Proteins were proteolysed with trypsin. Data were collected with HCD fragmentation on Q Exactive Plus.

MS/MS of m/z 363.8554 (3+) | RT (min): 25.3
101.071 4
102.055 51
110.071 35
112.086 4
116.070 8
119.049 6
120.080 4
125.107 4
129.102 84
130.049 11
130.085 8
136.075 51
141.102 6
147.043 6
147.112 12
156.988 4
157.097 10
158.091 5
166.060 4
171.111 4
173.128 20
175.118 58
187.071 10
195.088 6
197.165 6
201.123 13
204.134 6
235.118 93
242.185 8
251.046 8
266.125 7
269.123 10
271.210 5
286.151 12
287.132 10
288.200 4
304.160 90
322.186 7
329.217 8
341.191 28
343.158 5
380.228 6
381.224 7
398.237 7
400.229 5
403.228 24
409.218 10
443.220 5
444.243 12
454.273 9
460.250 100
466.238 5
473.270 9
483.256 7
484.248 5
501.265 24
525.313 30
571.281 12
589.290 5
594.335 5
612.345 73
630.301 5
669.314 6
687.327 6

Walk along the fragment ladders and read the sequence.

Precursor m/z = 363.8554, charge = 3+, neutral mass = 1088.544 Da.

Starting from water plus a proton (19.018), the y series reads from the C-terminus:
y1 175.118: +156.100 = R
y2 304.160: +129.042 = E
y3 403.228: +99.068 = V
y4 460.250: +57.022 = G
y5 589.290: +129.040 = E
The whole peptide (MH+) lies 500.26 above the last y ion, matching an unread stretch

Take a proton (1.007) as the start and read the b series from the N-terminus:
b2 242.185: +241.178 = a gap that may be K + L/I (this step gives no order)
b3 329.217: +87.032 = S
b4 444.243: +115.026 = a gap consistent with D
b5 501.265: +57.022 = G
b6 630.301: +129.036 = E
b7 687.327: +57.026 = G
Remaining mass between the last b ion and MH+ - H2O: 384.21 = an unread stretch

So far the sequence reads <241.178>S<115.026>GEGVER, with masses in place of the unread parts.

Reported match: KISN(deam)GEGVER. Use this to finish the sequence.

241.178 = KI (calculated 241.179)
115.026 = N(deam) (calculated 115.027)
Calculated mass 1088.546 Da; observed 1088.544 Da.

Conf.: 0.98
Explained peaks: 102.055 (Imm-E); 112.086 (Imm-R-NH3); 158.091 (y1-NH3); 175.118 (y1); 242.185 (b2); 286.151 (y2-H2O); 287.132 (y2-NH3); 304.160 (y2); 329.217 (b3); 343.158 (int(GEGV)); 403.228 (y3); 443.220 (y4-NH3); 444.243 (b4); 460.250 (y4); 473.270 (a5); 483.256 (b5-H2O); 501.265 (b5); 571.281 (y5-H2O); 589.290 (y5); 630.301 (b6); 669.314 (b7-H2O); 687.327 (b7)